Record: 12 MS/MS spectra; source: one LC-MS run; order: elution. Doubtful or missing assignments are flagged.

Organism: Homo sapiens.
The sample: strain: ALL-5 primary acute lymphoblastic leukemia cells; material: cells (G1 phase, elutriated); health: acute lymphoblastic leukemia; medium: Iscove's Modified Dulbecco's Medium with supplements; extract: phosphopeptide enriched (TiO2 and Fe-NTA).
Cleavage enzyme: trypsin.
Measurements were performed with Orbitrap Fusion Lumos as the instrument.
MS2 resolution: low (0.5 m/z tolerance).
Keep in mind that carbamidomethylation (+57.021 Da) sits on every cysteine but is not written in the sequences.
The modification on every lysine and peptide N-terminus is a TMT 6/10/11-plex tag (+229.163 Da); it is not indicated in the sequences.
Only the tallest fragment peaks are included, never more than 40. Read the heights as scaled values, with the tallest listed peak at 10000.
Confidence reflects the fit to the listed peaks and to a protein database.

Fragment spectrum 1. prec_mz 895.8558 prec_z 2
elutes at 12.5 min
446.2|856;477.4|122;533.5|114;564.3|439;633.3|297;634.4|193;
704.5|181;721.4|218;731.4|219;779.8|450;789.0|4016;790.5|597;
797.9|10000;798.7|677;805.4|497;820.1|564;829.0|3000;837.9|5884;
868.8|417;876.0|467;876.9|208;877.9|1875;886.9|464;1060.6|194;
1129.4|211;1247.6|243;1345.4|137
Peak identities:
| m/z | ion |
|---|---|
| 564.3 | y5 |
| 731.4 | y6 |
| 446.2 | b2 |
| 721.4 | b5 |
| 1060.6 | b8 |
| 633.3 | y6-H3PO4 |
| 704.5 | y7-H3PO4 |
| 805.4 | y8-H3PO4 |
| 1247.6 | y12-H3PO4 |
| 790.5 | b6-H3PO4 |
| 1129.4 | b9-H3PO4 |
| 886.9 | precursor-H2O(2+) |
Ranking:
1. TDSTSS[Phospho]TAS[Phospho]STSNR | 0.70
2. TDSTS[Phospho]STAS[Phospho]STSNR | 0.05

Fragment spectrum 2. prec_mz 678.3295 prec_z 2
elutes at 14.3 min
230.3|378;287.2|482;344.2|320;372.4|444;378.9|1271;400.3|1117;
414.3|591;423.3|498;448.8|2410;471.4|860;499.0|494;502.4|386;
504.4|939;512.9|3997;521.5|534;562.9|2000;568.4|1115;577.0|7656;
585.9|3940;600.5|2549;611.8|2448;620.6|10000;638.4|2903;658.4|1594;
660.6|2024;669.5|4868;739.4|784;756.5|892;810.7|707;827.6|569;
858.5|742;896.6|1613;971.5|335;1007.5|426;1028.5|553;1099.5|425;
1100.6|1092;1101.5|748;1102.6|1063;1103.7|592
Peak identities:
| m/z | ion |
|---|---|
| 287.2 | b1 |
| 400.3 | b2 |
| 471.4 | b3 |
| 600.5 | b4 |
| 827.6 | b6 |
| 414.3 | b6(2+) |
| 344.2 | y3-H2O |
| 502.4 | y5-H3PO4 |
| 658.4 | y6-H3PO4 |
| 858.5 | y8-H3PO4 |
| 971.5 | y9-H3PO4 |
| 810.7 | b6-NH3 |
| 896.6 | b7-H3PO4 |
| 448.8 | b7-H3PO4(2+) |
| 512.9 | b8-H3PO4(2+) |
| 577.0 | b9-H3PO4(2+) |
| 372.4 | a2 |
| 378.9 | y6(2+) or b5(2+) |
| 756.5 | y6 or b5 |
| 669.5 | precursor-H2O(2+) |
Ranking:
1. GLAERAS[Phospho]QQS | 0.95

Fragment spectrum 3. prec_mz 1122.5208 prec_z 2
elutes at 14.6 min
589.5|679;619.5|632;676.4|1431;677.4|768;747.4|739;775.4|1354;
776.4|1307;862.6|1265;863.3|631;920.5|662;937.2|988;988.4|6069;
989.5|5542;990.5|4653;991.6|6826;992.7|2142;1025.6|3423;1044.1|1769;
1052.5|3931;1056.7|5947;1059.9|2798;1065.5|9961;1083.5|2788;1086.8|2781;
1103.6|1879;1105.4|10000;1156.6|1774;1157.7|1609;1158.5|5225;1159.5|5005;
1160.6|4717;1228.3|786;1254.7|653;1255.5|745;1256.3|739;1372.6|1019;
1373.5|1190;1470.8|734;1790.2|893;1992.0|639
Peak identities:
| m/z | ion |
|---|---|
| 990.5 | y10 |
| 1158.5 | y12 |
| 589.5 | b4 |
| 676.4 | b5 |
| 775.4 | b6 |
| 862.6 | b7 |
| 1254.7 | b11 |
| 1470.8 | y16-H3PO4 |
| 988.4 | b9-H3PO4 |
| 1156.6 | b11-H3PO4 |
| 747.4 | a6 |
| 677.4 | b5 isotope |
| 1157.7 | b11-H3PO4 isotope |
Ranking:
1. QGSSSVSGS[Phospho]PAPSTSGTSTPR | 0.75
2. QGSSSVS[Phospho]GSPAPSTSGTSTPR | 0.10

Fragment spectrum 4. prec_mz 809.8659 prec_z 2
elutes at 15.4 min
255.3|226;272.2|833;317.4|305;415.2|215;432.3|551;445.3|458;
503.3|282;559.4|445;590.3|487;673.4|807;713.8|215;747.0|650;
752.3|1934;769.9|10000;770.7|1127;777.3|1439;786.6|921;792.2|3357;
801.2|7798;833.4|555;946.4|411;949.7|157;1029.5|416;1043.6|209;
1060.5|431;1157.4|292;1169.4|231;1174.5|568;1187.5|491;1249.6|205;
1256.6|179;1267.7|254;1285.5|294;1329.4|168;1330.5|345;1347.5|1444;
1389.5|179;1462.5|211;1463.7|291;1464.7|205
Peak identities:
| m/z | ion |
|---|---|
| 272.2 | y2 |
| 432.3 | y3 |
| 503.3 | y4 |
| 590.3 | y5 |
| 833.4 | y6 |
| 946.4 | y7 |
| 1060.5 | y8 |
| 1174.5 | y9 |
| 317.4 | b1 |
| 445.3 | b2 |
| 559.4 | b3 |
| 673.4 | b4 |
| 786.6 | b5 |
| 1029.5 | b6 |
| 1187.5 | b8 |
| 1347.5 | b9 |
| 255.3 | y2-NH3 |
| 415.2 | y3-NH3 |
| 1285.5 | y10-NH3 |
| 1169.4 | b8-H2O |
| 1330.5 | b9-NH3 |
| 801.2 | precursor-H2O(2+) |
Ranking:
1. SQNNIY[Phospho]SACPR | 0.99

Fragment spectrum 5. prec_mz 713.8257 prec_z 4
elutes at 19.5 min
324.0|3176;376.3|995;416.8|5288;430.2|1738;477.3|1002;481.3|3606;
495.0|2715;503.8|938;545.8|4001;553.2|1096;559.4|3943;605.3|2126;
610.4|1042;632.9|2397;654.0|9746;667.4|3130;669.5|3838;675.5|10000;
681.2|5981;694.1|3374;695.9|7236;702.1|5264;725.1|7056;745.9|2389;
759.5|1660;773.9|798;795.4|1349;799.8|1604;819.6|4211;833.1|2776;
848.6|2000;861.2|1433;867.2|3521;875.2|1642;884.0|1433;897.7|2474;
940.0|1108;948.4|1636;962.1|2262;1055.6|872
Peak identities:
| m/z | ion |
|---|---|
| 376.3 | y1 |
| 324.0 | y4(2+) |
| 416.8 | y6(2+) |
| 545.8 | y8(2+) |
| 610.4 | y9(2+) |
| 654.0 | y10(2+) |
| 430.2 | b5(2+) |
| 495.0 | b6(2+) |
| 559.4 | b7(2+) |
| 773.9 | b10(2+) |
| 745.9 | y12-H3PO4(2+) |
| 819.6 | y13-H3PO4(2+) |
| 884.0 | y14-H3PO4(2+) |
| 948.4 | y15-H3PO4(2+) |
| 667.4 | b9-H3PO4(2+) |
| 725.1 | b10-H3PO4(2+) |
| 833.1 | b12-H3PO4(2+) |
| 897.7 | b13-H3PO4(2+) |
| 962.1 | b14-H3PO4(2+) |
| 481.3 | y7(2+) or b2-H2O |
| 632.9 | b8(2+) or y15-H3PO4(3+) |
Ranking:
1. RIACEEEFS[Phospho]DSEEEGEGGRK | 0.95

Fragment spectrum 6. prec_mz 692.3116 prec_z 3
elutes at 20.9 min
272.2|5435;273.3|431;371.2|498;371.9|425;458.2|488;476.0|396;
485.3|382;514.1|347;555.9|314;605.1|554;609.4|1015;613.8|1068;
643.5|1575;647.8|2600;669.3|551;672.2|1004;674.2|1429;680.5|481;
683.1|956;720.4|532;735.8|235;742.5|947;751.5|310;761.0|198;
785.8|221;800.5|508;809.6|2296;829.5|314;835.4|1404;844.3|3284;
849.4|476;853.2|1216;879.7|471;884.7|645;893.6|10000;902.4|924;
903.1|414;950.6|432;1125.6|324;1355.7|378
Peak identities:
| m/z | ion |
|---|---|
| 272.2 | y2 |
| 371.2 | y3 |
| 458.2 | y4 |
| 720.4 | y6 |
| 849.4 | y7 |
| 950.6 | y8 |
| 476.0 | y8(2+) |
| 485.3 | b3 |
| 742.5 | b5 |
| 829.5 | b6 |
| 1125.6 | b8 |
| 613.8 | b9(2+) |
| 1355.7 | b10 |
| 735.8 | b11(2+) |
| 809.6 | b12(2+) |
| 853.2 | b13(2+) |
| 683.1 | y12-H3PO4(2+) |
| 669.3 | b10-H2O(2+) |
| 800.5 | b12-H2O(2+) |
| 844.3 | b13-H2O(2+) |
| 893.6 | b14-H2O(2+) |
| 902.4 | b14(2+) or b15-H3PO4(2+) |
Ranking:
1. LAAQESS[Phospho]ETEDM[Oxidation]SVPR | 0.80
2. LAAQES[Phospho]SETEDM[Oxidation]SVPR | 0.15

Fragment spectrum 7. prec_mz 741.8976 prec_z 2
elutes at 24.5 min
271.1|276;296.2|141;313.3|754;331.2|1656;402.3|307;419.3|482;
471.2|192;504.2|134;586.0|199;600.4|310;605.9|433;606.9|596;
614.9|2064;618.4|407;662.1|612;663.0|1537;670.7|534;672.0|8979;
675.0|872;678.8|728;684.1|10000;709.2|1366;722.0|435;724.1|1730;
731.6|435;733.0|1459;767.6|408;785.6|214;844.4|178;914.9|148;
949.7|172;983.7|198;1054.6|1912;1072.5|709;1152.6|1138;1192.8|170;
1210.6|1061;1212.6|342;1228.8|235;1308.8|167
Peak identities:
| m/z | ion |
|---|---|
| 331.2 | y2 |
| 672.0 | y5 |
| 785.6 | y6 |
| 1072.5 | y9 |
| 1152.6 | b8 |
| 1308.8 | b9 |
| 313.3 | y2-H2O |
| 767.6 | y6-H2O |
| 471.2 | b3-H3PO4 |
| 600.4 | b4-H3PO4 |
| 1210.6 | b9-H3PO4 |
| 605.9 | b9-H3PO4(2+) |
| 1054.6 | b8-H3PO4 or y9-H2O |
| 733.0 | precursor-H2O(2+) |
Ranking:
1. T[Phospho]ASELLLDRR | 0.70
2. TAS[Phospho]ELLLDRR | 0.25

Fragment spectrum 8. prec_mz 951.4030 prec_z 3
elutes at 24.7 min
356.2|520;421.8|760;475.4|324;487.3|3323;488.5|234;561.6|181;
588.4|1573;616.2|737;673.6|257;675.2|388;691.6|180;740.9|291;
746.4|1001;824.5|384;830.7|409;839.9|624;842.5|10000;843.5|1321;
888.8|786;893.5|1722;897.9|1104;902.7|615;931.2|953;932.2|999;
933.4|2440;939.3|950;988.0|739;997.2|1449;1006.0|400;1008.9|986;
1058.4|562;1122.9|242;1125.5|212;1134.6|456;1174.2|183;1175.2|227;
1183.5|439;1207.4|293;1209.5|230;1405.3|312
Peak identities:
| m/z | ion |
|---|---|
| 487.3 | y4 |
| 616.2 | y5 |
| 842.5 | y7 |
| 421.8 | y7(2+) |
| 1058.4 | y9 |
| 475.4 | b3 |
| 588.4 | b4 |
| 675.2 | b5 |
| 893.5 | b7 |
| 1209.5 | b11 |
| 897.9 | b16(2+) |
| 931.2 | y18-H3PO4(2+) |
| 356.2 | b2-H2O |
| 740.9 | b14-H3PO4(2+) |
| 888.8 | b16-H2O(2+) |
| 932.2 | b17-H2O(2+) |
| 997.2 | b18-H2O(2+) |
| 1134.6 | b21-H3PO4(2+) |
| 746.4 | b6 or b13(2+) |
| 843.5 | y7 isotope |
Ranking:
1. GSTISAFDGGSDS[Phospho]SSESEPEEPQSR | 0.45
2. GSTISAFDGGSDSS[Phospho]SESEPEEPQSR | 0.35
3. GSTISAFDGGS[Phospho]DSSSESEPEEPQSR | 0.10
4. GSTISAFDGGSDSSS[Phospho]ESEPEEPQSR | 0.10

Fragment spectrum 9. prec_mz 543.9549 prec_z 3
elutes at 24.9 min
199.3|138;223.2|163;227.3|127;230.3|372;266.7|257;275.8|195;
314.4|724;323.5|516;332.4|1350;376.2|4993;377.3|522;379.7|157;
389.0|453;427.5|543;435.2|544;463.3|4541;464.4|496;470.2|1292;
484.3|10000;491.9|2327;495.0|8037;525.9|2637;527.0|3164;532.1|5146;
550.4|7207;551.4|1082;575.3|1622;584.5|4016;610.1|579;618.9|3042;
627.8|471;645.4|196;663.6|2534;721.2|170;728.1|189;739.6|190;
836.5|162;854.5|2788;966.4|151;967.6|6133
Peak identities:
| m/z | ion |
|---|---|
| 376.2 | y1 |
| 463.3 | y2 |
| 550.4 | y3 |
| 663.6 | y4 |
| 332.4 | y4(2+) |
| 389.0 | y5(2+) |
| 854.5 | b6 |
| 967.6 | b7 |
| 484.3 | b7(2+) |
| 584.5 | b9(2+) |
| 627.8 | b10(2+) |
| 435.2 | b7-H3PO4(2+) |
| 491.9 | b8-H3PO4(2+) |
| 532.1 | b8-H2O(2+) |
| 575.3 | b9-H2O(2+) |
| 618.9 | b10-H2O(2+) |
| 377.3 | y1 isotope |
| 464.4 | y2 isotope |
| 551.4 | y3 isotope |
Ranking:
1. ASS[Phospho]PSDIISSK | 0.75
2. AS[Phospho]SPSDIISSK | 0.25

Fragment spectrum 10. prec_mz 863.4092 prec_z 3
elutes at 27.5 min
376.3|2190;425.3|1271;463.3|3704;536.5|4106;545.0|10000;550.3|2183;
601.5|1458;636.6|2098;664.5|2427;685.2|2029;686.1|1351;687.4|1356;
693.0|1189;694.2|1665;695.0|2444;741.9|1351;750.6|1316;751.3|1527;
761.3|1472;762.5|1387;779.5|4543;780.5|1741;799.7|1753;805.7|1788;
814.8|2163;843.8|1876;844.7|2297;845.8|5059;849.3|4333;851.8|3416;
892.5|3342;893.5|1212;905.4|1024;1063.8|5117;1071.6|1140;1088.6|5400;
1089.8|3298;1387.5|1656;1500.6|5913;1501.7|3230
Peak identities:
| m/z | ion |
|---|---|
| 376.3 | y1 |
| 463.3 | y2 |
| 550.3 | y3 |
| 664.5 | y4 |
| 779.5 | y5 |
| 892.5 | y6 |
| 1088.6 | y8 |
| 545.0 | y8(2+) |
| 601.5 | y9(2+) |
| 687.4 | b5 |
| 636.6 | b10(2+) |
| 1387.5 | b11 |
| 694.2 | b11(2+) |
| 1500.6 | b12 |
| 849.3 | b14(2+) |
| 905.4 | b15(2+) |
| 1063.8 | b18(2+) |
| 761.3 | y5-H2O |
| 1071.6 | y8-NH3 |
| 685.2 | b11-H2O(2+) |
| 741.9 | b12-H2O(2+) |
| 750.6 | b13-H3PO4(2+) or b12(2+) |
| 799.7 | b13(2+) or b14-H3PO4(2+) |
| 780.5 | y5 isotope |
| 893.5 | y6 isotope |
| 1089.8 | y8 isotope |
| 1501.7 | b12 isotope |
Ranking:
1. NGTGQSSDS[Phospho]EDLPVLDNSSK | 0.30
2. NGTGQSS[Phospho]DSEDLPVLDNSSK | 0.30
3. NGTGQS[Phospho]SDSEDLPVLDNSSK | 0.25

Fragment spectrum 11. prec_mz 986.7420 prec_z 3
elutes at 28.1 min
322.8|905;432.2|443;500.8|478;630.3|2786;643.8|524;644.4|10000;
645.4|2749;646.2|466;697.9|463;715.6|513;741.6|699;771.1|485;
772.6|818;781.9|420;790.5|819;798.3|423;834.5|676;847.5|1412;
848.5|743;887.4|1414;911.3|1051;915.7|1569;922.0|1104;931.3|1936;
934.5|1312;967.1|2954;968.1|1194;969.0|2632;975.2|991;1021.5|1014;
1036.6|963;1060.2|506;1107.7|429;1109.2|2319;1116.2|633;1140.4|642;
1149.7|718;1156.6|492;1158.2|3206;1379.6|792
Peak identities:
| m/z | ion |
|---|---|
| 644.4 | y5 |
| 322.8 | y5(2+) |
| 715.6 | y6 |
| 887.4 | y8 |
| 500.8 | y9(2+) |
| 1156.6 | b9 |
| 915.7 | b16(2+) |
| 1036.6 | b18(2+) |
| 1158.2 | b21(2+) |
| 834.5 | b7-H3PO4 |
| 931.3 | b17-H3PO4(2+) |
| 1109.2 | b21-H3PO4(2+) |
| 790.5 | a5 |
| 847.5 | a6 |
| 772.6 | y7 or y14(2+) |
| 645.4 | y5 isotope |
Ranking:
1. CSSS[Phospho]SGGGS[Phospho]SGDEDGLELDGAPGGGK | 0.10
2. CSSSS[Phospho]GGGS[Phospho]SGDEDGLELDGAPGGGK | 0.10
3. CSSS[Phospho]SGGGSS[Phospho]GDEDGLELDGAPGGGK | 0.10
4. CSSSS[Phospho]GGGSS[Phospho]GDEDGLELDGAPGGGK | 0.10

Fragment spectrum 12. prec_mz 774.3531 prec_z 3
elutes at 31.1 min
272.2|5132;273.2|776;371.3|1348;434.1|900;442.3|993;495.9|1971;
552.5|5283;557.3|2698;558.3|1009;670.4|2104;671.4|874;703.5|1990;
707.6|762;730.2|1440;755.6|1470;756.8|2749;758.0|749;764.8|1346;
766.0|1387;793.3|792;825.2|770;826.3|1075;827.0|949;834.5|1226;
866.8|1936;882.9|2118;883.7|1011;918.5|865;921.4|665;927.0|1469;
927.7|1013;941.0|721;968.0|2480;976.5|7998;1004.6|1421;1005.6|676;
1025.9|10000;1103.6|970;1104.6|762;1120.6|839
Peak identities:
| m/z | ion |
|---|---|
| 272.2 | y2 |
| 371.3 | y3 |
| 442.3 | y4 |
| 557.3 | y5 |
| 670.4 | y6 |
| 1120.6 | y10 |
| 764.8 | y13(2+) |
| 793.3 | b6 |
| 921.4 | b7 |
| 826.3 | b13(2+) |
| 882.9 | b14(2+) |
| 1025.9 | b17(2+) |
| 1103.6 | b9-H3PO4 |
| 552.5 | b9-H3PO4(2+) |
| 927.0 | b16-H3PO4(2+) |
| 558.3 | y5 isotope |
| 671.4 | y6 isotope |
| 1104.6 | b9-H3PO4 isotope |
Ranking:
1. AGM[Oxidation]SSNQS[Phospho]ISS[Phospho]PVLDAVPR | 0.70
2. AGM[Oxidation]SSNQSIS[Phospho]S[Phospho]PVLDAVPR | 0.15
3. AGM[Oxidation]SSNQS[Phospho]IS[Phospho]SPVLDAVPR | 0.05